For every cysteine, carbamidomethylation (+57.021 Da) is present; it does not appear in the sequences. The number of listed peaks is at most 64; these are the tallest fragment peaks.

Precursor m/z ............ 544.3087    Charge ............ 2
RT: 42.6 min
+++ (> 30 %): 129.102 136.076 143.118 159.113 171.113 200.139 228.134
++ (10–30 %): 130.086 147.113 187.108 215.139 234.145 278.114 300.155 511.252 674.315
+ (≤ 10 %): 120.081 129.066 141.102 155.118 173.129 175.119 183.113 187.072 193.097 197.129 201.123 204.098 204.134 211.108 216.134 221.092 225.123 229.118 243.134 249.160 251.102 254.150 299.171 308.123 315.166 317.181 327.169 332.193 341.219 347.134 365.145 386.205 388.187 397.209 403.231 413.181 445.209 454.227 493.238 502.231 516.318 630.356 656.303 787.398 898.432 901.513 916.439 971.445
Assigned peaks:
  129.102 y1-H2O
  130.086 y1-NH3
  147.113 y1
  159.113 a2
  187.108 b2
  204.134 y2
  315.166 y3-NH3
  327.169 b4-H2O
  332.193 y3
  386.205 y4-NH3
  403.231 y4
  516.318 y5
  630.356 y6
  901.513 y9
Candidates:
1. SVASINIAQGK (very likely, 90%)
Modified residues: none
Formula: C46H82N14O16
Calculated monoisotopic mass: 1086.6033 Da
Precursor error: -0.4 ppm
Intensity explained: 19%
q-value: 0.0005
Protein match: Flagellar protein (TDE_2761, F7IU54)
Species: Treponema denticola
Neutral mass: 1086.603 Da
Probable co-eluting peptide: AVEIYGGYSK/2 at m/z 543.78, with b2 171.113, y2 234.145, b3 300.155, y3 397.209, y4 454.227, y5 511.252, y6 674.315, y7 787.398, y8 916.439

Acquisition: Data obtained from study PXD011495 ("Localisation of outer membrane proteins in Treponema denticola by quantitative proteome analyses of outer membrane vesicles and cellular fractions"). The sample analysed here came from Treponema denticola ATCC 35405. Experimental condition: strain: ATCC 35405. Protein digestion was performed with trypsin. Run on Q Exactive, fragmented with HCD.